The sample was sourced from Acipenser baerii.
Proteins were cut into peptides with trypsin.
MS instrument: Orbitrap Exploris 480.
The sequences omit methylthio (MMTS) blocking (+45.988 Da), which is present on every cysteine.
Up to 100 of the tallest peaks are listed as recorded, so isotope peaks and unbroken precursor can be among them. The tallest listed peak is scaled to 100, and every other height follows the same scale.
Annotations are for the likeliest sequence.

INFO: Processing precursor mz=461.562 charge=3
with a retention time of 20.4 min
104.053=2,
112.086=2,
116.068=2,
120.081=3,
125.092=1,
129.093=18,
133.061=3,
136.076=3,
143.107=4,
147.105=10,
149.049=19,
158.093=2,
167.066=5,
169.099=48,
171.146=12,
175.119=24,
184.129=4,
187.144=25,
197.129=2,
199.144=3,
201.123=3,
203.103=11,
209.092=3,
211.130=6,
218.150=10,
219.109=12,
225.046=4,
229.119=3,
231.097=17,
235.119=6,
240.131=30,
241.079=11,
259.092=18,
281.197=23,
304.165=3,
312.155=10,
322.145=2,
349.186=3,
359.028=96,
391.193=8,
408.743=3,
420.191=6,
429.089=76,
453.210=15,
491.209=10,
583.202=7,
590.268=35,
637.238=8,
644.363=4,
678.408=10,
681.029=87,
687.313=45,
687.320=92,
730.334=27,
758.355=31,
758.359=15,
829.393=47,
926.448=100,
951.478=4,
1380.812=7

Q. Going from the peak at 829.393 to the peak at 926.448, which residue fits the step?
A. Gap of 97.055 observed, consistent with residue mass 97.053 for proline (P).

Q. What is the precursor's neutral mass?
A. 1381.664 Da; that is (m/z − 1.00728) times 3.

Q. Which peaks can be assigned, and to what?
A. y1 +R = 175.119, y3 +YD = 453.210, y4 +H = 590.268, y5 +P = 687.320, y6 +A = 758.359, y7 +A = 829.393, y8 +P = 926.448, b2 +EE = 259.092, y1-NH3 = 158.093, b2-H2O = 241.079, a2 = 231.097, Imm-R-NH3 = 112.086, Imm-Y = 136.076

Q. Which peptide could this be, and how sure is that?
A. EEVVPAAPHYDR [0.99]

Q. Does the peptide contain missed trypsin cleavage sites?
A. Zero missed sites.

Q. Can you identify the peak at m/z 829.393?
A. The m/z 829.393 peak is y7, meaning the last 7 residues (AAPHYDR), charge 1+.

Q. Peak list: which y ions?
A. y1, y3, y4, y5, y6, y7 and y8.

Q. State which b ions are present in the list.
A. b2.